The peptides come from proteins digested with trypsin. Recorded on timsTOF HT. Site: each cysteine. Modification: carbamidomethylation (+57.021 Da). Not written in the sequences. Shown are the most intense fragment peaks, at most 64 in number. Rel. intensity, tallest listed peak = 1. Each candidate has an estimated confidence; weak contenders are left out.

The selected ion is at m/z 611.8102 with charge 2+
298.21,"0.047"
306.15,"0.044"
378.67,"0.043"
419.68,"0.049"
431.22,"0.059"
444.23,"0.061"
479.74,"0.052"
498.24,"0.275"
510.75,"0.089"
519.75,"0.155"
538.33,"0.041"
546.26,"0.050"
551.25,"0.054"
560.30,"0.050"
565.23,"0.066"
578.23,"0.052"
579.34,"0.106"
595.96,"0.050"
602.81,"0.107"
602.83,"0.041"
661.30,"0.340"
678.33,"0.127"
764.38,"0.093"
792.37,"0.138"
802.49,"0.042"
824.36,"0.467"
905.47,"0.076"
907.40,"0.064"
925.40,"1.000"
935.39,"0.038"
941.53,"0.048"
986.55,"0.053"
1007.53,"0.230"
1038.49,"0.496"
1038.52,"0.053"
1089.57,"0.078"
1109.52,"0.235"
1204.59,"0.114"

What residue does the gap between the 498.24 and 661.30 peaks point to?
A residue mass of 163.06, that of tyrosine (Y), matches the observed gap of 163.06.

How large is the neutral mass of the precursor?
1221.606 Da, i.e. (m/z − 1.00728) × 2.

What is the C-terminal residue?
That is aspartate (D).

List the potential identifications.
1. LALTYYHGGLD 0.99

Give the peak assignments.
298.21 [b3]; 479.74 [b9-H2O++]; 498.24 [y5]; 510.75 [y9-H2O++]; 519.75 [y9++]; 546.26 [y10-H2O++]; 602.81 [precursor-H2O++]; 661.30 [y6]; 824.36 [y7]; 907.40 [y8-H2O]; 925.40 [y8]; 1038.49 [y9]; 1089.57 [b10]; 1109.52 [y10]

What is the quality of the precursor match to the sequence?
Compared with the calculated m/z (611.8088), the error amounts to +2.3 ppm.

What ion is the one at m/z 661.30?
Ion y6 is the peak at m/z 661.30: the last 6 residues (YHGGLD), charge 1+.

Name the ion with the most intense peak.
The identity of the m/z 925.40 peak is y8: the last 8 residues (TYYHGGLD), charge 1+.